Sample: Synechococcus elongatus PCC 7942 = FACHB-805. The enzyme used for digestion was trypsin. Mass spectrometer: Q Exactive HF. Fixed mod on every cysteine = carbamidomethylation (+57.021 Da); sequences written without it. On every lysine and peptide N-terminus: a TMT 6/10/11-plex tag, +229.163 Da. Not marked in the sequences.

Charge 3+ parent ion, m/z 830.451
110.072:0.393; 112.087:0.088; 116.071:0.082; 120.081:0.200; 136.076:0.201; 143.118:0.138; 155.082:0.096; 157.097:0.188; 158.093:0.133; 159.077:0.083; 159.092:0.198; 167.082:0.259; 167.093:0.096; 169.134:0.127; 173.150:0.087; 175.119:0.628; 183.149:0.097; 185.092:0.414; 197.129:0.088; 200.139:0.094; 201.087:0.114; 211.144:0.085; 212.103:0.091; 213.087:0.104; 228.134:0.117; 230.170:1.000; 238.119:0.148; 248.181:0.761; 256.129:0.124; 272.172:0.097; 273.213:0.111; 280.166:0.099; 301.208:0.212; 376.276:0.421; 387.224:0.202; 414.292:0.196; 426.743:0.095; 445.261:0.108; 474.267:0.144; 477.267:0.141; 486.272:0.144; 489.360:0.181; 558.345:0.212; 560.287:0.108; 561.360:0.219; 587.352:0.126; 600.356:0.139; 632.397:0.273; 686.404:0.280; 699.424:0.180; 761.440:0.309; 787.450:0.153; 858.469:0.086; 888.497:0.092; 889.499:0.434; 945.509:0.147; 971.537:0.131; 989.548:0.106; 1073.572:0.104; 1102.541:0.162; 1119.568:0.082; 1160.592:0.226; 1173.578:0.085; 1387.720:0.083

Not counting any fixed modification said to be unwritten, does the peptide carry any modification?
No, none.

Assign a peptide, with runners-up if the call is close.
AGSLQTTTINLSQSAAEIGIER [99%]

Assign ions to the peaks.
175.119 = y1; 474.267 = y4; 587.352 = y5; 858.469 = y8; 945.509 = y9; 1160.592 = y11; 1387.720 = y13; 301.208 = b1; 445.261 = b3; 558.345 = b4; 686.404 = b5; 787.450 = b6; 888.497 = b7; 989.548 = b8; 158.093 = y1-NH3; 971.537 = b8-H2O; 273.213 = a1; 112.087 = immonium R-NH3; 230.170 = whole tag

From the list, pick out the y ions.
y1, y4, y5, y8, y9, y11 and y13.

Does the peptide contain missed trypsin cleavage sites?
There are none.

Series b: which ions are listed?
b1, b3, b4, b5, b6, b7 and b8.